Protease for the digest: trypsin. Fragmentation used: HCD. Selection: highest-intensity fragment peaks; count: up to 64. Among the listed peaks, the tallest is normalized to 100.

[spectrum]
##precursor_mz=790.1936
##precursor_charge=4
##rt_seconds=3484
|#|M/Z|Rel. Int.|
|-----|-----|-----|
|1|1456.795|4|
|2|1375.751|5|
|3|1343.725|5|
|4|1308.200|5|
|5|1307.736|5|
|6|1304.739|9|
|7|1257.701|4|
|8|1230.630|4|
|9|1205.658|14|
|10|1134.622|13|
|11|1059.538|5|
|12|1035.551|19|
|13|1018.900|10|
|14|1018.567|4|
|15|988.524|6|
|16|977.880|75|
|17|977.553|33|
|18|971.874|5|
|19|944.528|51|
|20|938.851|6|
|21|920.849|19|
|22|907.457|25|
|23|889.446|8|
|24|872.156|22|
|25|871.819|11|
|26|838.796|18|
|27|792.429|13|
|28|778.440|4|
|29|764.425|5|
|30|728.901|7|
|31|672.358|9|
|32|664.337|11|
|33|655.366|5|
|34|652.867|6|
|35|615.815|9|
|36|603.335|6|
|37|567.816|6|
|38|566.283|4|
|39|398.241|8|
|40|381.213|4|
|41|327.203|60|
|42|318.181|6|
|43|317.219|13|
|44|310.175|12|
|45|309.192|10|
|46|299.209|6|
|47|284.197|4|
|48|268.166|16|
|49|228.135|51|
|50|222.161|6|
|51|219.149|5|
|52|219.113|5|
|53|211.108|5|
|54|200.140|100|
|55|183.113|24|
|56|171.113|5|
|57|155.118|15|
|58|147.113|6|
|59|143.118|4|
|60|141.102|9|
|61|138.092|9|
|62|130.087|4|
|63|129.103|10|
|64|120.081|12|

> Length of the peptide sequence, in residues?
Residue count: 30.

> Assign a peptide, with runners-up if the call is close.
NLVAFVSQEAGNRAVLLAVAVKDKSMEGLK
Confidence: 0.99
Competing matches: none found

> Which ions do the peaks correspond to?
| m/z | ion |
|---|---|
| 147.113 | y1 |
| 317.219 | y3 |
| 664.337 | y6 |
| 792.429 | y7 |
| 907.457 | y8 |
| 1035.551 | y9 |
| 1134.622 | y10 |
| 567.816 | y10²⁺ |
| 1205.658 | y11 |
| 603.335 | y11²⁺ |
| 1304.739 | y12 |
| 652.867 | y12²⁺ |
| 1375.751 | y13 |
| 1257.701 | y24²⁺ |
| 838.796 | y24³⁺ |
| 871.819 | y25³⁺ |
| 920.849 | y26³⁺ |
| 944.528 | y27³⁺ |
| 977.553 | y28³⁺ |
| 228.135 | b2 |
| 327.203 | b3 |
| 398.241 | b4 |
| 988.524 | b9 |
| 1059.538 | b10 |
| 1230.630 | b12 |
| 129.103 | y1-H2O |
| 130.087 | y1-NH3 |
| 889.446 | y8-H2O |
| 1456.795 | y28-H2O²⁺ |
| 211.108 | b2-NH3 |
| 309.192 | b3-H2O |
| 310.175 | b3-NH3 |
| 381.213 | b4-NH3 |
| 200.140 | a2 |
| 299.209 | a3 |
| 143.118 | internal VA-CO |
| 171.113 | internal VA |
| 219.113 | internal AF |
| 284.197 | internal LVA |
| 318.181 | internal VAF |
| 120.081 | Imm-F |
| 872.156 | y25³⁺ M+1 |
| 977.880 | y28³⁺ M+1 |

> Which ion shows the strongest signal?
m/z 200.140 = a2; the first 2 residues (NL), charge 1+, minus CO.

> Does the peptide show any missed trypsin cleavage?
Missed sites: 3, after R13, K22 and K24.

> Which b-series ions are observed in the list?
b2, b3, b4, b9, b10 and b12.

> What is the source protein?
Proteasome assembly chaperone 3 (PSMG3, Q9BT73), residues 81 to 110.